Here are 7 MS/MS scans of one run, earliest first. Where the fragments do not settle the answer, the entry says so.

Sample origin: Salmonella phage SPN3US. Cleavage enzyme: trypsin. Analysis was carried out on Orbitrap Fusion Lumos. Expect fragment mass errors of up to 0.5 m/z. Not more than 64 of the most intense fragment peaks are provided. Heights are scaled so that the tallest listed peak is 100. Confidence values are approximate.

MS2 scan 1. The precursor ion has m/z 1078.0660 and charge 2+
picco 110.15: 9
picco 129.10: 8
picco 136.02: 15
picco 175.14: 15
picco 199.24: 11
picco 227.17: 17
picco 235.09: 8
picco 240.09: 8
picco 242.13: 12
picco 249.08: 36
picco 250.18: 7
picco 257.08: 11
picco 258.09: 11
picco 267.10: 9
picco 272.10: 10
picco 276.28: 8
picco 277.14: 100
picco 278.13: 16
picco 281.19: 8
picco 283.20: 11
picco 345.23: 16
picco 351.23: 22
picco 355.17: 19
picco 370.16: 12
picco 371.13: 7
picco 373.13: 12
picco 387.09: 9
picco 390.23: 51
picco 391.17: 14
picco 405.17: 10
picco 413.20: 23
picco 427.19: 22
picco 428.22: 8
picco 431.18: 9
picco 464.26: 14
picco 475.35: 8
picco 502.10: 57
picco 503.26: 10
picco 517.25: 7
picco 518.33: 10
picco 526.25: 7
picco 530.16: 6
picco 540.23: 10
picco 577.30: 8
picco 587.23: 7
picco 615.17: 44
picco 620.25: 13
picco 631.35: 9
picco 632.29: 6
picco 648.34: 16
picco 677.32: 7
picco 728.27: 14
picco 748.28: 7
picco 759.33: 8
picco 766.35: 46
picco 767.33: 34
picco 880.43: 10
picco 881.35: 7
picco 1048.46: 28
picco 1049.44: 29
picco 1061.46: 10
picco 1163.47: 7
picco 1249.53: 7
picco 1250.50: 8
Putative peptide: YLLLQQFSNPANPE[+14.0157]IHEK (confidence 0.75); alternatively YLLLQQFSNPANPEIHE[+14.0157]K (confidence 0.10)
Fragment annotation (top candidate):
picco 110.15: 9 "Imm-H"
picco 129.10: 8 "y1-H2O"
picco 136.02: 15 "none"
picco 175.14: 15 "none"
picco 199.24: 11 "none"
picco 227.17: 17 "none"
picco 235.09: 8 "none"
picco 240.09: 8 "none"
picco 242.13: 12 "none"
picco 249.08: 36 "a2"
picco 250.18: 7 "none"
picco 257.08: 11 "none"
picco 258.09: 11 "none"
picco 267.10: 9 "none"
picco 272.10: 10 "none"
picco 276.28: 8 "y2"
picco 277.14: 100 "b2"
picco 278.13: 16 "none"
picco 281.19: 8 "none"
picco 283.20: 11 "none"
picco 345.23: 16 "none"
picco 351.23: 22 "none"
picco 355.17: 19 "none"
picco 370.16: 12 "none"
picco 371.13: 7 "none"
picco 373.13: 12 "none"
picco 387.09: 9 "none"
picco 390.23: 51 "b3"
picco 391.17: 14 "b3 isotope"
picco 405.17: 10 "none"
picco 413.20: 23 "y3"
picco 427.19: 22 "none"
picco 428.22: 8 "none"
picco 431.18: 9 "none"
picco 464.26: 14 "none"
picco 475.35: 8 "a4"
picco 502.10: 57 "none"
picco 503.26: 10 "b4"
picco 517.25: 7 "none"
picco 518.33: 10 "none"
picco 526.25: 7 "y4"
picco 530.16: 6 "none"
picco 540.23: 10 "none"
picco 577.30: 8 "none"
picco 587.23: 7 "none"
picco 615.17: 44 "none"
picco 620.25: 13 "none"
picco 631.35: 9 "b5"
picco 632.29: 6 "none"
picco 648.34: 16 "none"
picco 677.32: 7 "none"
picco 728.27: 14 "none"
picco 748.28: 7 "y6-H2O"
picco 759.33: 8 "b6"
picco 766.35: 46 "y6"
picco 767.33: 34 "none"
picco 880.43: 10 "y7"
picco 881.35: 7 "y7 isotope"
picco 1048.46: 28 "y9"
picco 1049.44: 29 "none"
picco 1061.46: 10 "none"
picco 1163.47: 7 "none"
picco 1249.53: 7 "y11"
picco 1250.50: 8 "none"

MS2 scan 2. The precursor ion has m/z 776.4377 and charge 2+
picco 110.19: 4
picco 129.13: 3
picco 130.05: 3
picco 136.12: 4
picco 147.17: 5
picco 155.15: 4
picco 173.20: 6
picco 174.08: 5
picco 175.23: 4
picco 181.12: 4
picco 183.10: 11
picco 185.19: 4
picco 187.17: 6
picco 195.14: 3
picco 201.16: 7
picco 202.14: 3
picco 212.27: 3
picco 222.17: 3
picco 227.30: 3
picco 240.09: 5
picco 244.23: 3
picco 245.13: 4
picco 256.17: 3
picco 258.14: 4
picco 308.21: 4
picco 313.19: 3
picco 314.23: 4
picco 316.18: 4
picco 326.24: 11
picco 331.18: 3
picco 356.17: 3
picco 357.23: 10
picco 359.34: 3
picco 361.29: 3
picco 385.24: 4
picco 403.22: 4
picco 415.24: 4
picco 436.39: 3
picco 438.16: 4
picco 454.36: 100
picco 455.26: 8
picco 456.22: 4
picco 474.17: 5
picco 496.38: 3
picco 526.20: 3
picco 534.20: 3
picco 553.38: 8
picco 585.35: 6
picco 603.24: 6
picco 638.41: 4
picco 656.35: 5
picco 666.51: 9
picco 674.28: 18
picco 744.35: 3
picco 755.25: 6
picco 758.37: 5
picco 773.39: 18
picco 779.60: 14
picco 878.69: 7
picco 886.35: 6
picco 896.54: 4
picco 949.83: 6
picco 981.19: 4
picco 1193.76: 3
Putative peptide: [+42.0106]-ASGTDEAVILVPPIK (confidence 0.85)
Fragment annotation:
picco 110.19: 4 "none"
picco 129.13: 3 "y1-H2O"
picco 130.05: 3 "none"
picco 136.12: 4 "none"
picco 147.17: 5 "y1"
picco 155.15: 4 "none"
picco 173.20: 6 "a2"
picco 174.08: 5 "none"
picco 175.23: 4 "none"
picco 181.12: 4 "none"
picco 183.10: 11 "b2-H2O"
picco 185.19: 4 "none"
picco 187.17: 6 "none"
picco 195.14: 3 "none"
picco 201.16: 7 "b2"
picco 202.14: 3 "none"
picco 212.27: 3 "none"
picco 222.17: 3 "none"
picco 227.30: 3 "none"
picco 240.09: 5 "b3-H2O"
picco 244.23: 3 "none"
picco 245.13: 4 "none"
picco 256.17: 3 "none"
picco 258.14: 4 "b3"
picco 308.21: 4 "none"
picco 313.19: 3 "none"
picco 314.23: 4 "none"
picco 316.18: 4 "none"
picco 326.24: 11 "none"
picco 331.18: 3 "a4"
picco 356.17: 3 "none"
picco 357.23: 10 "y3"
picco 359.34: 3 "b4"
picco 361.29: 3 "none"
picco 385.24: 4 "none"
picco 403.22: 4 "none"
picco 415.24: 4 "none"
picco 436.39: 3 "y4-H2O"
picco 438.16: 4 "none"
picco 454.36: 100 "y4"
picco 455.26: 8 "y4 isotope"
picco 456.22: 4 "none"
picco 474.17: 5 "b5"
picco 496.38: 3 "none"
picco 526.20: 3 "none"
picco 534.20: 3 "none"
picco 553.38: 8 "y5"
picco 585.35: 6 "b6-H2O"
picco 603.24: 6 "b6"
picco 638.41: 4 "none"
picco 656.35: 5 "b7-H2O"
picco 666.51: 9 "y6"
picco 674.28: 18 "b7"
picco 744.35: 3 "none"
picco 755.25: 6 "none"
picco 758.37: 5 "none"
picco 773.39: 18 "b8"
picco 779.60: 14 "y7"
picco 878.69: 7 "y8"
picco 886.35: 6 "none"
picco 896.54: 4 "none"
picco 949.83: 6 "y9"
picco 981.19: 4 "none"
picco 1193.76: 3 "y11"

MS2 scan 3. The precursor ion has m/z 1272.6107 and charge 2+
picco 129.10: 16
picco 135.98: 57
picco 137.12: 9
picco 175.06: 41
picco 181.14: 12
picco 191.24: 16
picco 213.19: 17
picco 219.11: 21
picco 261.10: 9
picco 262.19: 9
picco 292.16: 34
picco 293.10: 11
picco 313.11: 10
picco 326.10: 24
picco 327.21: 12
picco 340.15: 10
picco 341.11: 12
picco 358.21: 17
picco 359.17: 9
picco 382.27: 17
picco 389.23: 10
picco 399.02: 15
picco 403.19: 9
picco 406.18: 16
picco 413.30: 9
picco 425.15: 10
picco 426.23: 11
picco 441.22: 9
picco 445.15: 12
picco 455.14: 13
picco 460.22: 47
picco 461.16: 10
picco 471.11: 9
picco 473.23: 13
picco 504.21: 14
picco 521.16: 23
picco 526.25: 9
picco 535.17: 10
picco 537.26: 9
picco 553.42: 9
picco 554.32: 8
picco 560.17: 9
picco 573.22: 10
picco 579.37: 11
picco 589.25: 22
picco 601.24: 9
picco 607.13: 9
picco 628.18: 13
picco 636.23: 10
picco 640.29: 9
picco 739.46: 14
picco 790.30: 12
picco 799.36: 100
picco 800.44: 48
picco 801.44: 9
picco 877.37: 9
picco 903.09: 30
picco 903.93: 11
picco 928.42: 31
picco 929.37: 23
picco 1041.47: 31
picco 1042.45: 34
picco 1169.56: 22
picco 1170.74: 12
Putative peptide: SMYQNDPDLFYKLEPIEGVER isolated at M+1 (confidence 0.99)
Fragment annotation:
picco 129.10: 16 "none"
picco 135.98: 57 "Imm-Y"
picco 137.12: 9 "none"
picco 175.06: 41 "y1"
picco 181.14: 12 "none"
picco 191.24: 16 "none"
picco 213.19: 17 "none"
picco 219.11: 21 "b2"
picco 261.10: 9 "none"
picco 262.19: 9 "none"
picco 292.16: 34 "none"
picco 293.10: 11 "none"
picco 313.11: 10 "none"
picco 326.10: 24 "none"
picco 327.21: 12 "none"
picco 340.15: 10 "none"
picco 341.11: 12 "none"
picco 358.21: 17 "none"
picco 359.17: 9 "none"
picco 382.27: 17 "none"
picco 389.23: 10 "none"
picco 399.02: 15 "none"
picco 403.19: 9 "y3"
picco 406.18: 16 "none"
picco 413.30: 9 "none"
picco 425.15: 10 "none"
picco 426.23: 11 "none"
picco 441.22: 9 "none"
picco 445.15: 12 "none"
picco 455.14: 13 "none"
picco 460.22: 47 "y4"
picco 461.16: 10 "y4 isotope"
picco 471.11: 9 "none"
picco 473.23: 13 "none"
picco 504.21: 14 "none"
picco 521.16: 23 "none"
picco 526.25: 9 "none"
picco 535.17: 10 "none"
picco 537.26: 9 "none"
picco 553.42: 9 "none"
picco 554.32: 8 "none"
picco 560.17: 9 "none"
picco 573.22: 10 "none"
picco 579.37: 11 "none"
picco 589.25: 22 "y5"
picco 601.24: 9 "none"
picco 607.13: 9 "b5-NH3"
picco 628.18: 13 "none"
picco 636.23: 10 "none"
picco 640.29: 9 "none"
picco 739.46: 14 "none"
picco 790.30: 12 "none"
picco 799.36: 100 "y7"
picco 800.44: 48 "y7 isotope"
picco 801.44: 9 "none"
picco 877.37: 9 "none"
picco 903.09: 30 "y15 2+"
picco 903.93: 11 "none"
picco 928.42: 31 "y8"
picco 929.37: 23 "y8 isotope"
picco 1041.47: 31 "y9"
picco 1042.45: 34 "b17 2+"
picco 1169.56: 22 "y10"
picco 1170.74: 12 "y10 isotope"

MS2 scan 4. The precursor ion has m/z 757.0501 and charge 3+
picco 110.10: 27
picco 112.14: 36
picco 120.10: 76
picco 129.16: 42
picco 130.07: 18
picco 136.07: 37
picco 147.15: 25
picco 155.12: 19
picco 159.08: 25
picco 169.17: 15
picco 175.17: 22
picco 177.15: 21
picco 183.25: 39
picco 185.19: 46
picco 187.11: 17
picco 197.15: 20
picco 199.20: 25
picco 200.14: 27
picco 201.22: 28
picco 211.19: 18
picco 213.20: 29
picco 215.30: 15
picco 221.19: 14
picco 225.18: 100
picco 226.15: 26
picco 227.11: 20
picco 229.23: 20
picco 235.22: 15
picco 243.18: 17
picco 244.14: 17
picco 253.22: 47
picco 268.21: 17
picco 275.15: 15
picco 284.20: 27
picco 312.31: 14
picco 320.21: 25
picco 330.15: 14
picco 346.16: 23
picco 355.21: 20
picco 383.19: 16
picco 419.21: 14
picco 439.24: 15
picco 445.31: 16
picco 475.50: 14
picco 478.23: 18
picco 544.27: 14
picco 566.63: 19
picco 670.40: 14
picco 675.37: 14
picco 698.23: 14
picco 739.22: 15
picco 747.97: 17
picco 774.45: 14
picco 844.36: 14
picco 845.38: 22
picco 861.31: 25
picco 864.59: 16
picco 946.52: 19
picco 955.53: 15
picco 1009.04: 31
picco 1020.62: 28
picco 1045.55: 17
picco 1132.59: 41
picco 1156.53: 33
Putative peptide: [+26.0157]-LLWMQDHYPLTADDVVAQK (confidence 0.90)
Fragment annotation:
picco 110.10: 27 "Imm-H"
picco 112.14: 36 "a1"
picco 120.10: 76 "none"
picco 129.16: 42 "none"
picco 130.07: 18 "none"
picco 136.07: 37 "Imm-Y"
picco 147.15: 25 "y1"
picco 155.12: 19 "none"
picco 159.08: 25 "Imm-W"
picco 169.17: 15 "none"
picco 175.17: 22 "none"
picco 177.15: 21 "none"
picco 183.25: 39 "none"
picco 185.19: 46 "none"
picco 187.11: 17 "none"
picco 197.15: 20 "none"
picco 199.20: 25 "none"
picco 200.14: 27 "none"
picco 201.22: 28 "none"
picco 211.19: 18 "none"
picco 213.20: 29 "none"
picco 215.30: 15 "none"
picco 221.19: 14 "none"
picco 225.18: 100 "a2"
picco 226.15: 26 "none"
picco 227.11: 20 "none"
picco 229.23: 20 "none"
picco 235.22: 15 "b2-H2O"
picco 243.18: 17 "none"
picco 244.14: 17 "none"
picco 253.22: 47 "b2"
picco 268.21: 17 "none"
picco 275.15: 15 "y2"
picco 284.20: 27 "none"
picco 312.31: 14 "none"
picco 320.21: 25 "none"
picco 330.15: 14 "y6 2+"
picco 346.16: 23 "y3"
picco 355.21: 20 "none"
picco 383.19: 16 "none"
picco 419.21: 14 "none"
picco 439.24: 15 "b3"
picco 445.31: 16 "y4"
picco 475.50: 14 "none"
picco 478.23: 18 "none"
picco 544.27: 14 "y5"
picco 566.63: 19 "none"
picco 670.40: 14 "none"
picco 675.37: 14 "none"
picco 698.23: 14 "b5"
picco 739.22: 15 "none"
picco 747.97: 17 "none"
picco 774.45: 14 "y7"
picco 844.36: 14 "none"
picco 845.38: 22 "y8"
picco 861.31: 25 "none"
picco 864.59: 16 "none"
picco 946.52: 19 "y9"
picco 955.53: 15 "none"
picco 1009.04: 31 "y17 2+"
picco 1020.62: 28 "none"
picco 1045.55: 17 "none"
picco 1132.59: 41 "none"
picco 1156.53: 33 "y11"

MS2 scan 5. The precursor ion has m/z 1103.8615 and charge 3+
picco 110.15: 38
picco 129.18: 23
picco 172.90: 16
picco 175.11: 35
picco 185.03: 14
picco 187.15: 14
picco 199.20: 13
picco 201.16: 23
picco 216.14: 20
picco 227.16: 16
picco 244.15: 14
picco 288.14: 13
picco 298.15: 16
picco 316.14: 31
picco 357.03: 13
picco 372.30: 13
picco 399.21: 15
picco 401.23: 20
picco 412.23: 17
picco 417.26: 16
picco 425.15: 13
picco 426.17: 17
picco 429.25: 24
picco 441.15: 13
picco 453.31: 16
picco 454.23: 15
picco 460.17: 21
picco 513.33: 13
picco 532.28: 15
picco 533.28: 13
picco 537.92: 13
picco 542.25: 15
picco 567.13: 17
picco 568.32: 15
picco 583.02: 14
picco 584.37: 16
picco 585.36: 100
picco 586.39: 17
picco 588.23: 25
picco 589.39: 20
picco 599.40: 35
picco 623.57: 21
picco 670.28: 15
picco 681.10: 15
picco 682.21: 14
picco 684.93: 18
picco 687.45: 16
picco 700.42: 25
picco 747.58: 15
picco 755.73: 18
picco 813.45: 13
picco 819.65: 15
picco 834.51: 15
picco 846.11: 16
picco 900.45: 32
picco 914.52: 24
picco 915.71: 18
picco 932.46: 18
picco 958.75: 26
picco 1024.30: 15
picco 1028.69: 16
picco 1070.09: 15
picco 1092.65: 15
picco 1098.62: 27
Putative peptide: ELGEHN[+0.9840]GAEGSLEADYQAASDHLNLVQTALR (confidence 0.65)
Fragment annotation:
picco 110.15: 38 "Imm-H"
picco 129.18: 23 "none"
picco 172.90: 16 "none"
picco 175.11: 35 "y1"
picco 185.03: 14 "none"
picco 187.15: 14 "none"
picco 199.20: 13 "none"
picco 201.16: 23 "none"
picco 216.14: 20 "none"
picco 227.16: 16 "none"
picco 244.15: 14 "none"
picco 288.14: 13 "y2"
picco 298.15: 16 "none"
picco 316.14: 31 "none"
picco 357.03: 13 "none"
picco 372.30: 13 "none"
picco 399.21: 15 "none"
picco 401.23: 20 "none"
picco 412.23: 17 "none"
picco 417.26: 16 "none"
picco 425.15: 13 "none"
picco 426.17: 17 "none"
picco 429.25: 24 "b4"
picco 441.15: 13 "none"
picco 453.31: 16 "none"
picco 454.23: 15 "none"
picco 460.17: 21 "y4"
picco 513.33: 13 "none"
picco 532.28: 15 "none"
picco 533.28: 13 "none"
picco 537.92: 13 "none"
picco 542.25: 15 "none"
picco 567.13: 17 "none"
picco 568.32: 15 "none"
picco 583.02: 14 "y10 2+"
picco 584.37: 16 "none"
picco 585.36: 100 "none"
picco 586.39: 17 "none"
picco 588.23: 25 "y5"
picco 589.39: 20 "none"
picco 599.40: 35 "none"
picco 623.57: 21 "none"
picco 670.28: 15 "none"
picco 681.10: 15 "b6"
picco 682.21: 14 "none"
picco 684.93: 18 "none"
picco 687.45: 16 "y6"
picco 700.42: 25 "none"
picco 747.58: 15 "none"
picco 755.73: 18 "none"
picco 813.45: 13 "none"
picco 819.65: 15 "none"
picco 834.51: 15 "none"
picco 846.11: 16 "none"
picco 900.45: 32 "y16 2+"
picco 914.52: 24 "y8"
picco 915.71: 18 "y8 isotope"
picco 932.46: 18 "none"
picco 958.75: 26 "none"
picco 1024.30: 15 "none"
picco 1028.69: 16 "none"
picco 1070.09: 15 "none"
picco 1092.65: 15 "none"
picco 1098.62: 27 "none"

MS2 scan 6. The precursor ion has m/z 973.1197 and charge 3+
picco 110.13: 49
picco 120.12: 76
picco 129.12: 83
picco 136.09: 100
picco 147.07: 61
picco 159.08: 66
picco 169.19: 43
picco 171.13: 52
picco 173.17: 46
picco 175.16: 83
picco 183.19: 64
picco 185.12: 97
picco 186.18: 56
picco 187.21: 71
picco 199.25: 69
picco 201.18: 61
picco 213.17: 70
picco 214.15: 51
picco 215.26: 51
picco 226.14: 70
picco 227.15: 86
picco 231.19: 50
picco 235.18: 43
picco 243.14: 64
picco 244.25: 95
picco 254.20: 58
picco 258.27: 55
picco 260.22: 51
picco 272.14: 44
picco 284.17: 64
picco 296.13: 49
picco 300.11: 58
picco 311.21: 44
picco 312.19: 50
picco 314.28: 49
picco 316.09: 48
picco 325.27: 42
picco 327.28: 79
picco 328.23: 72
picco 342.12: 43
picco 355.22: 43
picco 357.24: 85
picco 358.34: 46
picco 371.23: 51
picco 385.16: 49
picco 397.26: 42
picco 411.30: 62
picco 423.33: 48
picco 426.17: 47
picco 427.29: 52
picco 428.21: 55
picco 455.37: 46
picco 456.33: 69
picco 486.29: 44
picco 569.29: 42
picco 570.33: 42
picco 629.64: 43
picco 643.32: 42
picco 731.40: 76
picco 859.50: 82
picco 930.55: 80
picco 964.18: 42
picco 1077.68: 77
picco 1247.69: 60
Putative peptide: no confident match

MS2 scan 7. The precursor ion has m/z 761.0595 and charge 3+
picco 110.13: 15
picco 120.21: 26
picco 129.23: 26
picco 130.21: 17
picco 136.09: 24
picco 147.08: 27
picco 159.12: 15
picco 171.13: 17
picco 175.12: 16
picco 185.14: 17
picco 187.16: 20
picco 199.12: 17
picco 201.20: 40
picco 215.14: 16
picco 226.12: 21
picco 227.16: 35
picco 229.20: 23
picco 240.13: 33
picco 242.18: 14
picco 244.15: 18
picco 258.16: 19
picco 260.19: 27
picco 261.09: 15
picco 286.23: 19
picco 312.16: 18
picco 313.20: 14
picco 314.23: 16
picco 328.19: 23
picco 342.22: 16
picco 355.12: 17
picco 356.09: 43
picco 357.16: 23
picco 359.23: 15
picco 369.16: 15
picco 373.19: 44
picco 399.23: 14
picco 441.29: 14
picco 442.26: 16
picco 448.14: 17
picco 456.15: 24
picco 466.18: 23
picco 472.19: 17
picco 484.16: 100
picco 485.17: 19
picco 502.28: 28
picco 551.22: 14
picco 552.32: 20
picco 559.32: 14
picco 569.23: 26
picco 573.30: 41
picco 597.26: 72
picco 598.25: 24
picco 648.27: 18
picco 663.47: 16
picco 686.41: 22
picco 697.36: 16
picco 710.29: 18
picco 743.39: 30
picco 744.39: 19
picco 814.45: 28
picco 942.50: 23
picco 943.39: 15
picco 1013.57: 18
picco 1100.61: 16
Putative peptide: [-18.0106]-EDEQILDIGDASAQQLAEILK (confidence 0.75)
Fragment annotation:
picco 110.13: 15 "none"
picco 120.21: 26 "none"
picco 129.23: 26 "none"
picco 130.21: 17 "none"
picco 136.09: 24 "none"
picco 147.08: 27 "y1"
picco 159.12: 15 "none"
picco 171.13: 17 "none"
picco 175.12: 16 "none"
picco 185.14: 17 "none"
picco 187.16: 20 "y3 2+"
picco 199.12: 17 "a2"
picco 201.20: 40 "none"
picco 215.14: 16 "none"
picco 226.12: 21 "none"
picco 227.16: 35 "b2"
picco 229.20: 23 "none"
picco 240.13: 33 "none"
picco 242.18: 14 "y2-H2O"
picco 244.15: 18 "none"
picco 258.16: 19 "none"
picco 260.19: 27 "y2"
picco 261.09: 15 "none"
picco 286.23: 19 "none"
picco 312.16: 18 "none"
picco 313.20: 14 "none"
picco 314.23: 16 "none"
picco 328.19: 23 "none"
picco 342.22: 16 "none"
picco 355.12: 17 "none"
picco 356.09: 43 "b3"
picco 357.16: 23 "none"
picco 359.23: 15 "none"
picco 369.16: 15 "none"
picco 373.19: 44 "y3"
picco 399.23: 14 "none"
picco 441.29: 14 "none"
picco 442.26: 16 "none"
picco 448.14: 17 "none"
picco 456.15: 24 "a4"
picco 466.18: 23 "none"
picco 472.19: 17 "none"
picco 484.16: 100 "b4"
picco 485.17: 19 "b4 isotope"
picco 502.28: 28 "y4"
picco 551.22: 14 "none"
picco 552.32: 20 "none"
picco 559.32: 14 "none"
picco 569.23: 26 "a5"
picco 573.30: 41 "y5"
picco 597.26: 72 "b5"
picco 598.25: 24 "b5 isotope"
picco 648.27: 18 "none"
picco 663.47: 16 "none"
picco 686.41: 22 "y6"
picco 697.36: 16 "none"
picco 710.29: 18 "b6"
picco 743.39: 30 "none"
picco 744.39: 19 "none"
picco 814.45: 28 "y7"
picco 942.50: 23 "y8"
picco 943.39: 15 "y8 isotope"
picco 1013.57: 18 "y9"
picco 1100.61: 16 "y10"